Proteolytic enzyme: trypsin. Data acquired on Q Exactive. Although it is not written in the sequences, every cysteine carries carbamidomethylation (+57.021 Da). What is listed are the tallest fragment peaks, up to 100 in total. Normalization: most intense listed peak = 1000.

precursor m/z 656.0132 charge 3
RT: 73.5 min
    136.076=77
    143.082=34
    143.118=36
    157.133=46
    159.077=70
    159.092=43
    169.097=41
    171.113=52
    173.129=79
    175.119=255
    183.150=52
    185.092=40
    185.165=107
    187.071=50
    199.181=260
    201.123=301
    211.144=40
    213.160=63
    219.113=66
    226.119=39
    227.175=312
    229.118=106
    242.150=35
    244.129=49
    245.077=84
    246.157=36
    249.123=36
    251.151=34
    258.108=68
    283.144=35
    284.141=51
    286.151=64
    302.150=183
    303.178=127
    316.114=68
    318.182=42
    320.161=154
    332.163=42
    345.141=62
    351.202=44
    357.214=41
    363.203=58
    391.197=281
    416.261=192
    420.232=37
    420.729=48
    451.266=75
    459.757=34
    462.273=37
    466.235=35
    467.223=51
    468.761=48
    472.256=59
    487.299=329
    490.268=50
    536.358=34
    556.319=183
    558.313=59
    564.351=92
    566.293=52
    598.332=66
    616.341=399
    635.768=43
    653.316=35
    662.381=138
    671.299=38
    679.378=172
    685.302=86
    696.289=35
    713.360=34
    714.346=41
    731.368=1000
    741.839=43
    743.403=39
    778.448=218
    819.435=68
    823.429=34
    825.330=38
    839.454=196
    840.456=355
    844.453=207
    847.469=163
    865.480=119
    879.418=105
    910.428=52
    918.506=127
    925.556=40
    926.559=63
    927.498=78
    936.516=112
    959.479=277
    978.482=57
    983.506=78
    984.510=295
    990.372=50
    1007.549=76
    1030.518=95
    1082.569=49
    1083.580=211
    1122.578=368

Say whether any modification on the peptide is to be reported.
No reportable modification.

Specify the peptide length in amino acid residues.
It contains 18 residues.

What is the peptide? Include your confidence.
LVTHLDVSAADIDEALQR 99%

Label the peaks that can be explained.
175.119 y1, 303.178 y2, 416.261 y3, 487.299 y4, 616.341 y5, 731.368 y6, 844.453 y7, 959.479 y8, 1030.518 y9, 213.160 b2, 451.266 b4, 564.351 b5, 679.378 b6, 778.448 b7, 865.480 b8, 936.516 b9, 468.761 b9 2+, 1007.549 b10, 1122.578 b11, 286.151 y2-NH3, 598.332 y5-H2O, 713.360 y6-H2O, 714.346 y6-NH3, 847.469 b8-H2O, 918.506 b9-H2O, 459.757 b9-H2O 2+, 823.429 b16-H2O 2+, 185.165 a2, 536.358 a5, 143.082 internal AA, 159.077 internal SA, 173.129 internal VT-CO, 187.071 internal AD, 201.123 internal VT, 229.118 internal LD, 242.150 internal LQ, 245.077 internal DE, 251.151 internal HL, 258.108 internal AAD, 316.114 internal DEA, 345.141 internal SAAD, 467.223 internal THLD

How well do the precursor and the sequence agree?
Theoretical m/z = 656.0128, thus error = +0.5 ppm.